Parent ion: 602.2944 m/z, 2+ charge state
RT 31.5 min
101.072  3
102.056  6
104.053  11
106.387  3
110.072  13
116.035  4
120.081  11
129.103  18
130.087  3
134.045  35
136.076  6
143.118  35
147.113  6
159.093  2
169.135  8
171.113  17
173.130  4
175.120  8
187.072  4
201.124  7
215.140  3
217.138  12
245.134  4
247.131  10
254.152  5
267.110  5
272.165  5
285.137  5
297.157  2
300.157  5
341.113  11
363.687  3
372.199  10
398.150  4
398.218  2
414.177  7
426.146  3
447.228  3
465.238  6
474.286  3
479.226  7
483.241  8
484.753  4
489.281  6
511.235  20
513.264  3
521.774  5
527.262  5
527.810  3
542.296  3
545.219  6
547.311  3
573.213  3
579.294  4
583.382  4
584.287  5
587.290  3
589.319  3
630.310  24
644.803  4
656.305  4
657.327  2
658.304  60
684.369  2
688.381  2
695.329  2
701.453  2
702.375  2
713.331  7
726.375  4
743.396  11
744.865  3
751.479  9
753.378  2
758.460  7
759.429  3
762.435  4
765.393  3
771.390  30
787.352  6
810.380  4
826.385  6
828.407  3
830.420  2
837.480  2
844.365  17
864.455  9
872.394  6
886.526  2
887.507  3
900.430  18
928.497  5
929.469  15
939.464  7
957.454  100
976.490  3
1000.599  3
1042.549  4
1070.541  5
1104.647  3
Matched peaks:
* 102.06 = imm E
* 104.05 = imm M
* 110.07 = imm H
* 116.04 = y1-H2O
* 120.08 = imm F
* 134.05 = y1
* 143.12 = int. GI-CO
* 171.11 = int. GI
* 187.07 = int. EG
* 217.14 = a2
* 245.13 = b2
* 247.13 = y2
* 267.11 = int. EH
* 285.14 = int. HF
* 300.16 = int. IEG
* 398.15 = int. MEH
* 398.22 = int. HFI
* 414.18 = int. EHF
* 447.23 = int. FIEG
* 479.23 = b8++
* 483.24 = a4
* 511.24 = b4
* 527.26 = int. EHFI
* 545.22 = int. MEHF
* 630.31 = a5
* 658.30 = b5
* 743.40 = a6
* 753.38 = b6-H2O
* 771.39 = b6
* 830.42 = y7
* 900.43 = b7
* 957.45 = b8
* 1042.55 = a9
* 1070.54 = b9
Candidate peptides:
- LMEHFIEGID [99%]
Mass error: +8.4 ppm
Protein match: Acyl-CoA thioester hydrolase (MMP0567, Q6LZQ7)
Residues the ladder does not order: L1-M2

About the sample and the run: Species listed for the study: Nitratidesulfovibrio vulgaris str. Hildenborough and Methanococcus maripaludis S2. The sample: material: whole cells; medium: CCMA medium, anaerobic, 37 °C; time: stationary phase. Digestion protease: trypsin. Spectra from Orbitrap Exploris 480, fragmentation method HCD.